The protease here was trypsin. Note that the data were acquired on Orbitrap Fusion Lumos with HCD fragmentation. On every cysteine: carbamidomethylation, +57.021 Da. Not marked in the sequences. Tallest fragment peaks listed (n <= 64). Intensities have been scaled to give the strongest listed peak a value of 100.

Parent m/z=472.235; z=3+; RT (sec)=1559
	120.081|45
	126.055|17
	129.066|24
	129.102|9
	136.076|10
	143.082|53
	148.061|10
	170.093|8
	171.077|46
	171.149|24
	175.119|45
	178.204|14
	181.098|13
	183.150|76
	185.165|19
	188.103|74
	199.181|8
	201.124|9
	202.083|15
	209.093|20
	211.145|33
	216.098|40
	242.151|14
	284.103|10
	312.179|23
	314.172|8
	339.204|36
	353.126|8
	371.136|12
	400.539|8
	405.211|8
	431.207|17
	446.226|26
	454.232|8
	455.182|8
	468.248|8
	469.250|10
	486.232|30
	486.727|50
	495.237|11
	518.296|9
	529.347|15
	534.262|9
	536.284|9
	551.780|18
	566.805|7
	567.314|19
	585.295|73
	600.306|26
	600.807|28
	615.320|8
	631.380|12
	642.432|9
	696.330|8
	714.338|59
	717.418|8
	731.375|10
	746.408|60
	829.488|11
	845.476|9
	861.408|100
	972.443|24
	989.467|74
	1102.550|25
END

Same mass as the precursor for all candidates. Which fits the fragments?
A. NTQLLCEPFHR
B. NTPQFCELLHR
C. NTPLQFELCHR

C

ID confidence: 99%
Marked peaks:
Imm-F	120.081
y1	175.119
internal-PL-CO	183.150
a2	188.103
internal-PL	211.145
b2	216.098
internal-LQ	242.151
y2	312.179
internal-PLQ	339.204
y9(3+)	400.539
y6(2+)	431.207
y3-NH3	455.182
y7-H2O(2+)	486.232
y7-NH3(2+)	486.727
y7(2+)	495.237
b5-H2O	536.284
y8(2+)	551.780
y4	585.295
y9(2+)	600.306
y9(2+) iso1	600.807
internal-PLQFE	615.320
y5-H2O	696.330
y5	714.338
y6	861.408
y7-NH3	972.443
y7	989.467
y8	1102.550